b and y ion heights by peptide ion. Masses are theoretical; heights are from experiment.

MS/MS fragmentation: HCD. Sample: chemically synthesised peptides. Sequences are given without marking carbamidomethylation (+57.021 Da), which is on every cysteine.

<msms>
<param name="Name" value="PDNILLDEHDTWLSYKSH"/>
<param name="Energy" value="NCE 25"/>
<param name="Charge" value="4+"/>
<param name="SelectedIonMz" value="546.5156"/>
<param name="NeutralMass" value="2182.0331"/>
<productMz>156.0768 213.0870 243.1088 267.6372 311.1532 327.1299 367.6952 371.2037 425.2035 440.2140 460.7349 468.2177 506.5600 511.2587 524.2589 534.2671 544.2547 553.2980 568.7722 581.7724 581.9494 619.6441 621.2991 632.2962 637.3016 657.6584 666.3821 676.6618 696.0007 701.8229 725.3359 734.3832 759.3364 781.4091 781.8779 815.8784 825.3939 872.4205 910.4517 920.4625 928.9625 1021.5101 1136.5371 1263.5852</productMz>
<i>11.74 22.25 14.92 8.22 24.23 23.14 12.10 14.09 14.49 32.89 1.99 33.98 6.70 5.27 3.84 33.35 15.53 26.05 13.77 7.09 22.77 7.13 100.00 30.42 16.22 9.91 5.84 2.75 14.03 7.21 22.28 13.64 32.10 15.87 3.30 35.79 1.85 36.67 2.07 2.69 3.69 1.44 1.31 6.74</i>
<annotation>"y1" "b2" "y2" "y4^2+" "y5^2+" "b3" "y6^2+" "y3" "y10^3+" "b4" "y7^2+" "y11^3+" "y12^3+" "y8^2+" "b9^2+" "y4" "y13^3+" "b5" "y9^2+" "b10^2+" "y14^3+" "y15^3+" "y5" "b11^2+" "y10^2+" "y16^3+" "b6" "b17^3+" "y17^3+" "y11^2+" "b12^2+" "y6" "y12^2+" "b7" "b13^2+" "y13^2+" "b14^2+" "y14^2+" "b8" "y7" "y15^2+" "y8" "y9" "b11"</annotation>
</msms>

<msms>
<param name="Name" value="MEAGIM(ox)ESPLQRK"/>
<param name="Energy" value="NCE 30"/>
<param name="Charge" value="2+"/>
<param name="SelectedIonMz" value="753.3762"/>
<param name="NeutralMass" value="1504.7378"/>
<productMz>147.1128 261.0904 303.2139 332.1275 389.1489 431.2725 502.2330 502.7633 587.8161 623.3347 641.4093 728.4413 857.4839 1004.5193 1174.6249 1245.6620</productMz>
<i>9.99 67.19 18.76 27.71 47.19 11.58 14.31 25.15 30.44 100.00 62.26 68.16 58.89 84.96 24.26 18.81</i>
<annotation>"y1" "b2" "y2" "b3" "b4" "y3" "b5" "y8^2+" "y10^2+" "y11^2+" "y5" "y6" "y7" "y8" "y10" "y11"</annotation>
</msms>

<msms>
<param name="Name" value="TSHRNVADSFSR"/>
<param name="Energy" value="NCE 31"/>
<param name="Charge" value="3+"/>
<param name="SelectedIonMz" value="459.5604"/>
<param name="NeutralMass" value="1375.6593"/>
<productMz>175.1190 189.0870 262.1510 298.6486 348.1828 383.7014 391.1956 409.2194 441.2148 484.7309 496.2514 526.2676 594.7971 596.2899 611.2784 638.3130 682.3155 695.3583 781.3839 895.4268</productMz>
<i>15.77 13.84 5.79 33.52 42.80 25.93 6.09 17.63 14.53 4.73 59.47 28.74 85.45 12.16 100.00 36.82 55.08 7.44 8.74 4.90</i>
<annotation>"y1" "b2" "y2" "b5^2+" "b6^2+" "b7^2+" "y7^2+" "y3" "b8^2+" "b9^2+" "y4" "y9^2+" "y10^2+" "b5" "y5" "y11^2+" "y6" "b6" "y7" "y8"</annotation>
</msms>

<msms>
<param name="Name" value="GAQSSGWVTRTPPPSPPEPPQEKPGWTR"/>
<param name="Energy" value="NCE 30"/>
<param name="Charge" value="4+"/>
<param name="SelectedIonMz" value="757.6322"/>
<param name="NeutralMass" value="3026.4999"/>
<productMz>129.0659 175.1190 257.1244 344.1565 372.7112 431.1885 506.9282 515.7569 519.2674 549.7881 598.3146 600.6407 614.8071 616.3202 632.9916 663.3335 711.3622 711.8599 744.4152 752.3904 755.3759 759.8886 785.4132 803.4046 803.9023 847.4397 851.9310 852.4286 866.4468 873.4577 895.4575 900.4574 924.4682 948.9838 965.4763 1030.5065 1098.5691 1131.5542 1195.6218 1421.7172 1422.7124 1509.7445</productMz>
<i>10.69 7.34 8.60 7.73 2.76 2.14 17.44 2.11 2.48 9.37 100.00 12.84 3.64 17.55 21.01 9.83 10.39 7.67 5.15 11.90 3.43 93.75 7.92 6.97 7.86 5.76 17.87 21.48 8.75 4.74 10.69 41.82 13.75 13.68 3.12 3.61 9.00 12.34 17.32 9.41 5.87 3.51</i>
<annotation>"b2" "y1" "b3" "b4" "y6^2+" "b5" "y13^3+" "b10^2+" "y4" "y9^2+" "y10^2+" "y16^3+" "b12^2+" "y5" "y17^3+" "b13^2+" "y12^2+" "b14^2+" "y6" "y20^3+" "b15^2+" "y13^2+" "y21^3+" "y14^2+" "b16^2+" "y22^3+" "y15^2+" "b17^2+" "y23^3+" "y7" "y24^3+" "y16^2+" "y25^3+" "y17^2+" "b19^2+" "b10" "y9" "b11" "y10" "y12" "b14" "b15"</annotation>
</msms>

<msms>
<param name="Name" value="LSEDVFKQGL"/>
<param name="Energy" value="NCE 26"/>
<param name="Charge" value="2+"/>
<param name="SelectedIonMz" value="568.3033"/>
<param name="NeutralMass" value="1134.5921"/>
<productMz>132.1019 189.1234 201.1234 296.6763 317.1819 330.1660 346.2105 445.1929 445.2769 468.2453 474.2453 502.7560 511.7613 544.2613 592.3453 691.4138 806.4407 819.4247 935.4833 947.4833 1004.5048 1022.5153</productMz>
<i>12.06 22.66 59.03 0.75 18.91 5.58 1.86 29.37 48.95 7.49 1.29 7.78 7.29 17.29 100.00 24.91 45.87 4.84 55.42 12.34 12.37 54.15</i>
<annotation>"y1" "y2" "b2" "y5^2+" "y3" "b3" "y6^2+" "b4" "y4" "y8^2+" "b8^2+" "b9^2+" "y9^2+" "b5" "y5" "y6" "y7" "b7" "y8" "b8" "b9" "y9"</annotation>
</msms>

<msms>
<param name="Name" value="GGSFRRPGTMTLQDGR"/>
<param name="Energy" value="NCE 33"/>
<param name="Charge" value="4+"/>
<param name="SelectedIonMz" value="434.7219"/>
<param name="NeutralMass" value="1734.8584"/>
<productMz>115.0502 175.1190 232.1404 238.1166 294.6586 347.1674 383.5258 408.2172 458.7410 475.2259 502.2490 521.2562 524.2613 541.2791 574.7851 588.3100 631.3271 661.3528 811.4150</productMz>
<i>1.47 40.48 92.43 3.81 2.00 75.49 5.01 2.14 29.91 75.68 5.59 2.19 44.34 12.28 100.00 8.20 21.13 1.83 1.77</i>
<annotation>"b2" "y1" "y2" "y4^2+" "y5^2+" "y3" "b11^3+" "b8^2+" "b9^2+" "y4" "b14^3+" "b15^3+" "b10^2+" "y14^3+" "b11^2+" "y5" "b12^2+" "b6" "y14^2+"</annotation>
</msms>

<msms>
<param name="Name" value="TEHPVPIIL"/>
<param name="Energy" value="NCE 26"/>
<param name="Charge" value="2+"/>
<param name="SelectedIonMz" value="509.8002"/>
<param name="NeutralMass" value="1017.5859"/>
<productMz>132.1019 245.1860 282.6425 331.1689 368.1565 387.7109 444.2529 455.3228 465.2092 564.2776 661.3304 774.4145 887.4985</productMz>
<i>20.32 21.91 0.28 7.97 6.53 4.29 3.94 2.28 0.71 17.36 4.63 100.00 35.77</i>
<annotation>"y1" "y2" "b5^2+" "b6^2+" "b3" "b7^2+" "b8^2+" "y4" "b4" "b5" "b6" "b7" "b8"</annotation>
</msms>

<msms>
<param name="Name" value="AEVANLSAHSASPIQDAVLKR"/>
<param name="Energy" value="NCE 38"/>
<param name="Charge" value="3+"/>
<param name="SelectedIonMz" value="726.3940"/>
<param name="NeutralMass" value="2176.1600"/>
<productMz>175.1190 201.0870 300.1554 303.2139 371.1925 416.2980 515.3664 520.3166 586.4035 598.3195 701.4304 711.3966 746.9152 790.4312 829.4890 893.4476 939.5132 942.5731 980.4796 1039.6259 1051.5167 1126.6578 1138.5487 1197.6949 1284.7271 1421.7859 1492.8230</productMz>
<i>51.46 100.00 26.44 10.16 4.51 13.94 11.82 4.04 60.35 2.99 28.66 12.08 1.92 4.25 40.53 3.27 7.51 11.46 2.62 40.06 3.04 19.64 4.89 19.13 40.26 8.04 2.35</i>
<annotation>"y1" "b2" "b3" "y2" "b4" "y3" "y4" "y9^2+" "y5" "b6" "y6" "y13^2+" "y14^2+" "y15^2+" "y7" "b9" "y18^2+" "y8" "b10" "y9" "b11" "y10" "b12" "y11" "y12" "y13" "y14"</annotation>
</msms>

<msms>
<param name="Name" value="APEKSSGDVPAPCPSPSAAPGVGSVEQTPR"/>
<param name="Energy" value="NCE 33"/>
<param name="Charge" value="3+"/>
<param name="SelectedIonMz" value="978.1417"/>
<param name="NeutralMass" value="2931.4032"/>
<productMz>169.0972 175.1190 272.1717 298.1397 373.2194 386.6772 426.2347 436.2114 484.7378 501.2780 513.2667 520.2563 563.7962 568.7828 599.3148 600.2988 630.3206 648.7981 657.3203 726.8757 729.3890 740.8405 772.3472 816.4210 818.9181 868.4014 871.4156 873.4424 898.9334 947.4598 968.4683 972.5109 982.9784 1029.5323 1031.5048 1039.5055 1126.5851 1136.5582 1197.6222 1268.6593 1296.5889 1355.6914 1452.7441 1480.6737 1539.7761 1636.8290 1796.8596 1806.8326</productMz>
<i>7.62 3.10 8.13 2.30 2.87 1.02 3.28 1.02 1.76 8.67 1.95 1.91 27.54 1.63 3.04 2.37 6.27 1.23 1.96 9.86 4.11 1.21 8.32 5.91 8.80 1.90 36.25 31.40 1.46 10.31 4.87 6.34 1.35 13.17 3.56 28.98 100.00 1.95 18.73 7.37 10.64 4.69 24.45 4.09 2.89 12.68 1.12 1.59</i>
<annotation>"b2" "y1" "y2" "b3" "y3" "b8^2+" "b4" "b9^2+" "b10^2+" "y4" "b5" "b11^2+" "y11^2+" "b12^2+" "y12^2+" "b6" "y5" "b13^2+" "b7" "y15^2+" "y6" "b15^2+" "b8" "y7" "y17^2+" "b18^2+" "b9" "y8" "y18^2+" "y19^2+" "b10" "y9" "y20^2+" "y10" "y21^2+" "b11" "y11" "b12" "y12" "y13" "b13" "y14" "y15" "b15" "y16" "y17" "y18" "b19"</annotation>
</msms>

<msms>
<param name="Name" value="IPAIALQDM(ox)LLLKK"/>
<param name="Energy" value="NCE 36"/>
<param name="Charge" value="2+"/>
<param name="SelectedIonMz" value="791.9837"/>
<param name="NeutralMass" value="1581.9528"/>
<productMz>147.1128 211.1441 275.2078 282.1812 388.2918 395.2653 466.3024 501.3759 594.8547 614.4600 735.4417 761.4954 822.4720 876.5223 969.5074 1004.5809 1082.5914 1117.6649 1188.7020</productMz>
<i>22.25 39.77 18.55 100.00 15.31 10.57 20.74 11.39 2.41 3.23 10.52 10.41 3.63 10.61 11.19 14.78 7.73 16.15 21.51</i>
<annotation>"y1" "b2" "y2" "b3" "y3" "b4" "b5" "y4" "y10^2+" "y5" "y13^2+" "y6" "b8" "y7" "b9" "y8" "b10" "y9" "y10"</annotation>
</msms>

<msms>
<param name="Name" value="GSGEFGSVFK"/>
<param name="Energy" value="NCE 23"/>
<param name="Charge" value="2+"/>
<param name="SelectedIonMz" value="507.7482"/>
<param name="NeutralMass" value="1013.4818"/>
<productMz>145.0608 147.1128 202.0822 294.1812 331.1248 342.6894 393.2496 407.2107 435.7214 478.1932 479.2375 480.2816 535.2147 537.3031 622.2467 684.3715 721.3151 813.4141 868.3835 870.4356 957.4677</productMz>
<i>26.05 9.30 2.40 15.38 21.01 3.87 3.80 1.63 9.39 9.73 12.37 6.16 1.32 51.32 0.77 100.00 2.10 14.81 1.99 62.74 0.23</i>
<annotation>"b2" "y1" "b3" "y2" "b4" "y6^2+" "y3" "y7^2+" "y8^2+" "b5" "y9^2+" "y4" "b6" "y5" "b7" "y6" "b8" "y7" "b9" "y8" "y9"</annotation>
</msms>

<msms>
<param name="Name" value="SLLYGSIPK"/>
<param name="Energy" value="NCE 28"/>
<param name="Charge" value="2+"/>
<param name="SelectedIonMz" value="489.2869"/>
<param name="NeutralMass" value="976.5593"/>
<productMz>147.1128 201.1234 244.1656 314.2074 332.6869 357.2496 389.2289 444.2816 445.7709 477.2708 501.3031 534.2922 621.3243 664.3665 777.4505 890.5346</productMz>
<i>3.77 76.17 64.40 19.57 0.80 3.10 8.16 2.81 0.86 0.93 46.48 5.67 0.55 95.07 100.00 1.00</i>
<annotation>"y1" "b2" "y2" "b3" "y6^2+" "y3" "y7^2+" "y4" "y8^2+" "b4" "y5" "b5" "b6" "y6" "y7" "y8"</annotation>
</msms>

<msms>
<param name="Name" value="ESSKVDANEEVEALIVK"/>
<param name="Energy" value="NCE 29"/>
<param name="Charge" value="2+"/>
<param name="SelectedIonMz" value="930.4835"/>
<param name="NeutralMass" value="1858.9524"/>
<productMz>147.1128 246.1812 304.1139 359.2653 432.2089 472.3493 531.2773 543.3865 545.2384 594.7726 646.3043 659.2939 672.4291 694.8124 717.3414 751.3545 771.4974 778.9302 807.8965 822.4462 831.3843 857.4307 865.9622 900.5400 960.4269 1029.5826 1089.4695 1143.6256 1188.5378 1214.6627 1317.5804 1329.6897 1388.6176 1428.7581 1501.7017 1614.7858 1713.8541</productMz>
<i>24.45 45.85 2.58 30.00 14.47 14.36 44.19 23.75 12.33 15.12 23.67 45.09 17.49 42.97 11.82 12.38 11.30 29.17 7.70 29.32 5.97 2.85 13.71 13.57 7.56 17.37 13.44 30.00 6.42 35.35 5.27 100.00 20.12 53.03 21.90 8.67 2.34</i>
<annotation>"y1" "y2" "b3" "y3" "b4" "y4" "b5" "y5" "b10^2+" "b11^2+" "b6" "b12^2+" "y6" "b13^2+" "b7" "b14^2+" "y7" "y14^2+" "b15^2+" "y15^2+" "b8" "b16^2+" "y16^2+" "y8" "b9" "y9" "b10" "y10" "b11" "y11" "b12" "y12" "b13" "y13" "b14" "b15" "b16"</annotation>
</msms>